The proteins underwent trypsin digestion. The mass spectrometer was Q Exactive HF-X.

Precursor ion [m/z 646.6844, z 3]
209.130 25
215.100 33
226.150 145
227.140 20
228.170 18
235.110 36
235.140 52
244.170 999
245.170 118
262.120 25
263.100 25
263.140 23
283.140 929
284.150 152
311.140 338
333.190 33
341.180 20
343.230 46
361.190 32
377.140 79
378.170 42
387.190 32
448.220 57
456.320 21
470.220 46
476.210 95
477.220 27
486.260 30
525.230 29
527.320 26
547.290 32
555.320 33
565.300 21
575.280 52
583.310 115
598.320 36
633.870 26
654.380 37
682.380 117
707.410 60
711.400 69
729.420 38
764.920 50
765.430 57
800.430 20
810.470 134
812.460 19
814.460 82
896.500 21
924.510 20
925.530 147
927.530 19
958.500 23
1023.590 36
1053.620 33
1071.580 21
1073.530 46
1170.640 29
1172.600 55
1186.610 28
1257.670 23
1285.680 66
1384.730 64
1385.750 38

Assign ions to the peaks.
244.170 [y2 +PK], 343.230 [y3 +V], 456.320 [y4 +L], 729.420 [y7 +GSE], 925.530 [y9 +PV], 1053.620 [y10 +K], 527.320 [y10 2+], 633.870 [y13 2+ +GGV], 707.410 [y14 2+ +F], 764.920 [y15 2+ +D], 814.460 [y16 2+ +V], 311.140 [b2 +FY], 525.230 [b4 +VD], 227.140 [y2-NH3], 654.380 [y6-H2O], 711.400 [y7-H2O], 810.470 [y8-H2O], 283.140 [a2], 228.170 [VK internal], 262.120 [FGG internal], 263.140 [YV internal], 341.180 [PVGS internal], 361.190 [FGGV internal], 387.190 [GSEL internal], 583.310 [PVGSEL internal]

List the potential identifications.
FYVDFGGVKPVGSELVPK
Estimated confidence: 99%
Lower-ranked matches: nothing close

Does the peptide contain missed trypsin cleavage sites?
Zero.

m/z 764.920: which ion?
Assignment for m/z 764.920: y15 2+, i.e. the last 15 residues (DFGGVKPVGSELVPK), charge 2+.

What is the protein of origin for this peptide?
Electrogenic aspartate/glutamate antiporter SLC25A13, mitochondrial (Slc25a13, F1LZW6), residues 608 to 625.

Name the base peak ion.
The peak at m/z 244.170 comes from y2, that is, the last 2 residues (PK), charge 1+.